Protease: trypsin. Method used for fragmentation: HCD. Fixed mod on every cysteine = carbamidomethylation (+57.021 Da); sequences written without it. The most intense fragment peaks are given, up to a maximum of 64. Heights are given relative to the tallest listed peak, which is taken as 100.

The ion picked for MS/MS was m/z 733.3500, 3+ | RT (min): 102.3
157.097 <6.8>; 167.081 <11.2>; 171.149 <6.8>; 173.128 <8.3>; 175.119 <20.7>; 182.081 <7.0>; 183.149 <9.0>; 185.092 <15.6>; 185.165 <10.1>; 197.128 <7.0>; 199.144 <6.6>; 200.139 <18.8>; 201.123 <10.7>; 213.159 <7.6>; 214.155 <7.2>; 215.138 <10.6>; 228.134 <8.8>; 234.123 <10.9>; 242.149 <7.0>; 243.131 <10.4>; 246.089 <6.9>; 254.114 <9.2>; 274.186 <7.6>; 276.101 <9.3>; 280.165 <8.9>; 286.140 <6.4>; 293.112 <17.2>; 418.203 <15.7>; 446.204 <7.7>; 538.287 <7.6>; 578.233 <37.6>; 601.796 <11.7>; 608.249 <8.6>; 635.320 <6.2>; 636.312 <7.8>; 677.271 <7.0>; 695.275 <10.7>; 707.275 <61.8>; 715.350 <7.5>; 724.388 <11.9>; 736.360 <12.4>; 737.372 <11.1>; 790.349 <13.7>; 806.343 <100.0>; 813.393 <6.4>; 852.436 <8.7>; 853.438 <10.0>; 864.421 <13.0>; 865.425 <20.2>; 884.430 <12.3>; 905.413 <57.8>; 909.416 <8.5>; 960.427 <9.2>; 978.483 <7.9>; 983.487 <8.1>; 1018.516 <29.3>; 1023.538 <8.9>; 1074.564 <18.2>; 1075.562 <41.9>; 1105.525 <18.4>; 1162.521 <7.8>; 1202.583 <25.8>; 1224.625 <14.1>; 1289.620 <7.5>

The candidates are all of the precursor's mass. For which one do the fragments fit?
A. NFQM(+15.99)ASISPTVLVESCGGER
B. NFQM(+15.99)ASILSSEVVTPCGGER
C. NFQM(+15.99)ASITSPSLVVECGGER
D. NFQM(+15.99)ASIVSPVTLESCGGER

The peptide is NFQM(+15.99)ASITSPSLVVECGGER (C). b and y ions with a match: 6 for A, 5 for B, 13 for C and 5 for D.

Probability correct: 90%
Annotated peaks: 175.119 is y1, 418.203 is y4, 578.233 is y5, 707.275 is y6, 806.343 is y7, 905.413 is y8, 1105.525 is y10, 1202.583 is y11, 601.796 is y11(2+), 1289.620 is y12, 608.249 is b5, 695.275 is b6, 909.416 is b8, 636.312 is y12-18(2+), 677.271 is b6-18, 790.349 is b7-18, 1162.521 is b11-18, 234.123 is a2, 157.097 is SP-28 internal, 167.081 is SP-18 internal, 171.149 is VV-28 internal, 173.128 is SI-28 internal, 185.092 is SP internal, 185.165 is LV-28 internal, 197.128 is IT-18 internal, 199.144 is VV internal, 201.123 is SI internal, 213.159 is LV internal, 215.138 is IT internal, 276.101 is QM(+15.99) internal, 286.140 is TSP internal